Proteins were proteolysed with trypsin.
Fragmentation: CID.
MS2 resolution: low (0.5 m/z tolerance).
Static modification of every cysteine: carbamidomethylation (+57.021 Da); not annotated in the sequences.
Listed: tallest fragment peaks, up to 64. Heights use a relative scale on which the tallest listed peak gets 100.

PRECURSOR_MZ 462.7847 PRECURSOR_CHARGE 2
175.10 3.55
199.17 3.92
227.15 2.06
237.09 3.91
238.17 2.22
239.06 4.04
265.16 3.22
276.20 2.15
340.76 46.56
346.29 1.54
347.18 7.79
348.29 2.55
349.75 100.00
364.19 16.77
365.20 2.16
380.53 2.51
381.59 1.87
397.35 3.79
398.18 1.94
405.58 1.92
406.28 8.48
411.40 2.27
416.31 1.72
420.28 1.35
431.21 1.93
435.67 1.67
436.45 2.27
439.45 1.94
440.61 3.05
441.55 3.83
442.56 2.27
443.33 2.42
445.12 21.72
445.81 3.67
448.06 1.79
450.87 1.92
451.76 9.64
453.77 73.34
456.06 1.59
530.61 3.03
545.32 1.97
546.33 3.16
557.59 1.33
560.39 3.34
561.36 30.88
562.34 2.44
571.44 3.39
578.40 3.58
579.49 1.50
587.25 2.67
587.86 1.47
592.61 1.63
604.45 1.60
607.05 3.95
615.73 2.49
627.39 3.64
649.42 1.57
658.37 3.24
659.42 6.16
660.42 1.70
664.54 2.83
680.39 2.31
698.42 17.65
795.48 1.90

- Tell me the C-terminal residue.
  R (arginine).

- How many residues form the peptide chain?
  Residues: 8.

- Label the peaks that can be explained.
  175.10 y1, 199.17 a2, 227.15 b2, 276.20 y2, 340.76 y6-H2O++, 347.18 y3, 349.75 y6++, 364.19 b3, 365.20 b3 13C, 406.28 y7++, 443.33 y4-NH3, 453.77 p-H2O++, 560.39 b5-H2O, 561.36 y5, 562.34 y5 13C, 578.40 b5, 579.49 b5 13C, 680.39 y6-H2O, 698.42 y6

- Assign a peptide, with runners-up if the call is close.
  1. LLHTIATR | 99%

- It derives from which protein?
  Uncharacterized protein (NWMN_2223, A0A0H3KA32), residues 149 to 156.